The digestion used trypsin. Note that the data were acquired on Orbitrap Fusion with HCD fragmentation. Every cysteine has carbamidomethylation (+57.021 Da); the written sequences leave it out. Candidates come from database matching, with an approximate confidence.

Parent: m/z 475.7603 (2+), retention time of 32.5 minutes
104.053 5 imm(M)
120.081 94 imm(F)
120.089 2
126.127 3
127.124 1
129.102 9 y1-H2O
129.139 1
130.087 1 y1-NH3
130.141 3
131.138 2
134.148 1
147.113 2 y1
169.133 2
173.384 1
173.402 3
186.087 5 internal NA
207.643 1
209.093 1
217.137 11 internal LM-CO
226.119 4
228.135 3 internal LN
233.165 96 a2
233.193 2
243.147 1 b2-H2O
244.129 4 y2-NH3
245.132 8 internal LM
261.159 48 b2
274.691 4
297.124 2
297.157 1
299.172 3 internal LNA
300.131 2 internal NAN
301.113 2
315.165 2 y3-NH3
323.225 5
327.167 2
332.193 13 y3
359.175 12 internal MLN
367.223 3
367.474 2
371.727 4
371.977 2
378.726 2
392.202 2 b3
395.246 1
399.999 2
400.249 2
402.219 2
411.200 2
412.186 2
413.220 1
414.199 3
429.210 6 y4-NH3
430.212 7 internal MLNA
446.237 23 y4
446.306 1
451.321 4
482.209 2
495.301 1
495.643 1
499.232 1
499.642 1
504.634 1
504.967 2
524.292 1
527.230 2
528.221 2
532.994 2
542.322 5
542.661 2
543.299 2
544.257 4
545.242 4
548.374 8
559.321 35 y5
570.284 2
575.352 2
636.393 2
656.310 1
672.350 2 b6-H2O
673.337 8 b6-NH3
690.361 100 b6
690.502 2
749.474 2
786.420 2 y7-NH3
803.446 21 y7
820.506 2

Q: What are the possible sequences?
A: FLMLNANK
Match probability: 99%

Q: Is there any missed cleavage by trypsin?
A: No, none.

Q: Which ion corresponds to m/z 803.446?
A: m/z: 803.446 | Ion: y7 | Description: the last 7 residues (LMLNANK), charge 1+

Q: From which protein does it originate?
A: Putative transcriptional regulatory protein TcrX (tcrX, A0A0D8FY53), residues 173 to 180.